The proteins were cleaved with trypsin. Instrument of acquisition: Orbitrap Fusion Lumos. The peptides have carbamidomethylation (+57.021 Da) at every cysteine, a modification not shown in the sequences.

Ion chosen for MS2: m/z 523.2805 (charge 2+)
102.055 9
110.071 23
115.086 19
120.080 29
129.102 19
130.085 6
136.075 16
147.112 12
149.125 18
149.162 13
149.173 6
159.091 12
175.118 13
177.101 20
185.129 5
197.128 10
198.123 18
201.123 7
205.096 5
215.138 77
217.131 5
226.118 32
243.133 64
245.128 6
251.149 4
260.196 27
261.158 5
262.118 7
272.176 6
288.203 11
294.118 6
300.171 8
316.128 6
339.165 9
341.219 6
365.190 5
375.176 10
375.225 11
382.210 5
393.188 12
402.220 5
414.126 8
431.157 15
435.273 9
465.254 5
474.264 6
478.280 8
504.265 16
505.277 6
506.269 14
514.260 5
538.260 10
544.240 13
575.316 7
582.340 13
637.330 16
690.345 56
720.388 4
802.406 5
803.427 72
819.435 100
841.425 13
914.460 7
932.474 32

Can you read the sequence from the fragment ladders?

At charge 2+, a precursor m/z of 523.2805 gives a neutral mass of 1044.546 Da.

y ladder, read from the C-terminal end, beginning with water plus a proton (19.018):
y1 147.112: +128.094 = K
y2 260.196: +113.084 = L/I
y3 375.225: +115.029 = D
y4 504.265: +129.040 = E
y5 690.345: +186.080 = W
y6 803.427: +113.082 = L/I
y7 932.474: +129.047 = E
Last y ion to MH+: 113.08 = L/I

LEIWEDLK is the matched peptide, and its calculated mass is 1044.549 Da. Note that the steps do not separate L from I.

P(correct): 99%
Fragment annotation: immonium E 102.06, y1-H2O+ 129.10, y1-NH3+ 130.09, y1+ 147.11, immonium W 159.09, a2+ 215.14, b2+ 243.13, y2+ 260.20, y3+ 375.23, y6++ 402.22, internal-WED 431.16, y4+ 504.27, internal-IWED 544.24, y5+ 690.35, y6+ 803.43, y7-H2O+ 914.46, y7+ 932.47